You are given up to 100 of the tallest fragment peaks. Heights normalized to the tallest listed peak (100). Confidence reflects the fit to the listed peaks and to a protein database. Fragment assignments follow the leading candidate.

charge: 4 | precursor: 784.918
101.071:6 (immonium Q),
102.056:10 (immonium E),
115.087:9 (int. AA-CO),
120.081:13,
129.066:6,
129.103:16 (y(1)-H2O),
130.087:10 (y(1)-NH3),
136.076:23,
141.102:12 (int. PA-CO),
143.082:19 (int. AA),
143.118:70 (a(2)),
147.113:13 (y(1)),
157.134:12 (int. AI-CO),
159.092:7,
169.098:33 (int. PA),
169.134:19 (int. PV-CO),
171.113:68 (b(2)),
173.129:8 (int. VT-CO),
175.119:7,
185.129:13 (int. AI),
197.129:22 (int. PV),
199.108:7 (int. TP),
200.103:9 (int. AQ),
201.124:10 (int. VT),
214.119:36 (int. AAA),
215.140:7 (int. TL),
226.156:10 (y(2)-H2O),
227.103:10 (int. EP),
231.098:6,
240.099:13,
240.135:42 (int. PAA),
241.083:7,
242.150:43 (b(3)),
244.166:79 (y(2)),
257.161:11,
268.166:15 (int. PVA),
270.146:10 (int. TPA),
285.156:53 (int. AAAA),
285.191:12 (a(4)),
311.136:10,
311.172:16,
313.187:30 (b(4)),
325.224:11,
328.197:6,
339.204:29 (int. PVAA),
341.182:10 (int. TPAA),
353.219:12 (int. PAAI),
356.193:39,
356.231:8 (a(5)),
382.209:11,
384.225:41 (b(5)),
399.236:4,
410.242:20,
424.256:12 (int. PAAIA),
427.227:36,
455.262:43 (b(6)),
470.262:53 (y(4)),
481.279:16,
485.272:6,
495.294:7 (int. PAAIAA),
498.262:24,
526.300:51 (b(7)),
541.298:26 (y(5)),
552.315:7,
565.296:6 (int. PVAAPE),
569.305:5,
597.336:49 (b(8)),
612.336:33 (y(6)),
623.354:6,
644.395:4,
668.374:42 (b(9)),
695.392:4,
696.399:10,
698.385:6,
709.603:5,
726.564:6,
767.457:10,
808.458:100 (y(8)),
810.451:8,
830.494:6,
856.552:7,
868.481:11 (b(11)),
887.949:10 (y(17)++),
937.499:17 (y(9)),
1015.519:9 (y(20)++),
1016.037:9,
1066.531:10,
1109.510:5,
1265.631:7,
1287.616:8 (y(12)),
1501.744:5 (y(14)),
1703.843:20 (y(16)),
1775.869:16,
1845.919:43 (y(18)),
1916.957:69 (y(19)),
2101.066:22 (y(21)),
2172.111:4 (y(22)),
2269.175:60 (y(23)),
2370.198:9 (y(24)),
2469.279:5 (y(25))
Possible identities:
1. AVAAAAAAAVTPAAIAAATTTLAQEEPVAAPEPK + a sodium ion in place of a proton (+21.982 Da) (site open) - fairly confident
From protein: Serine/arginine repetitive matrix protein 1 (SRRM1, Q8IYB3)
Location: 836-869

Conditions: Sample: Homo sapiens. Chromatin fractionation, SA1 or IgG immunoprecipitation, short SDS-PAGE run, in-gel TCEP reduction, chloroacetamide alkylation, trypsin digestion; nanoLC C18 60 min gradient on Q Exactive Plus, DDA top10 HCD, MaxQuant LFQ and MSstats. Conditions of this sample: strain: HCT116 RAD21-mAID-mClover OsTIR1; material: chromatin-bound protein immunoprecipitate. For digestion, trypsin was used. Peaks come from MaxQuant's processed lists, in which most multiply charged fragments are given as 1+.